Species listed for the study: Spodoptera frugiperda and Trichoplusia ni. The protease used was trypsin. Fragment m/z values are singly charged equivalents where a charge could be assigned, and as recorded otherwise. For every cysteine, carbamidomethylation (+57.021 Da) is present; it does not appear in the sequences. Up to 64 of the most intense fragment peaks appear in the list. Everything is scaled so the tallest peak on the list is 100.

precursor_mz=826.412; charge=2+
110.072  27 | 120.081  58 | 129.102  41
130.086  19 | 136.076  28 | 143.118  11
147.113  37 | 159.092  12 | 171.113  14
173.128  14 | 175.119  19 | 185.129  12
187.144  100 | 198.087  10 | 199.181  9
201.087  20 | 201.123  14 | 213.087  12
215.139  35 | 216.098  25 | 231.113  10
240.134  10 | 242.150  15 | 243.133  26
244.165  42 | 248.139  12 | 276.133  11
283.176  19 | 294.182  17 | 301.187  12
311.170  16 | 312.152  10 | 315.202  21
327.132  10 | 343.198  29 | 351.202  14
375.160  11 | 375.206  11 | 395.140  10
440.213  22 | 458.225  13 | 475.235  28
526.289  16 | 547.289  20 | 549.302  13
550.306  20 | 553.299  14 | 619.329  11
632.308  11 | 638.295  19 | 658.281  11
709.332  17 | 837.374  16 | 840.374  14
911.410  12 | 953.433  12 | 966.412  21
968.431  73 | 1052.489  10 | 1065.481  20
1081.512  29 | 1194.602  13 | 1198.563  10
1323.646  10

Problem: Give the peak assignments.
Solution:
147.113: y1
244.165: y2
315.202: y3
475.235: y4
638.295: y5
709.332: y6
840.374: y7
911.410: y8
968.431: y9
1081.512: y10
1194.602: y11
1323.646: y12
216.098: b3
458.225: b5
129.102: y1-H2O
130.086: y1-NH3
198.087: b3-H2O
311.170: b4-H2O
440.213: b5-H2O
553.299: b6-H2O
242.150: int(LGA)
395.140: int(AYC)
136.076: immonium Y

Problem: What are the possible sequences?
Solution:
1) AGSIELLGAMAYCAPK | 0.99

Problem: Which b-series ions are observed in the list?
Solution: b3 and b5.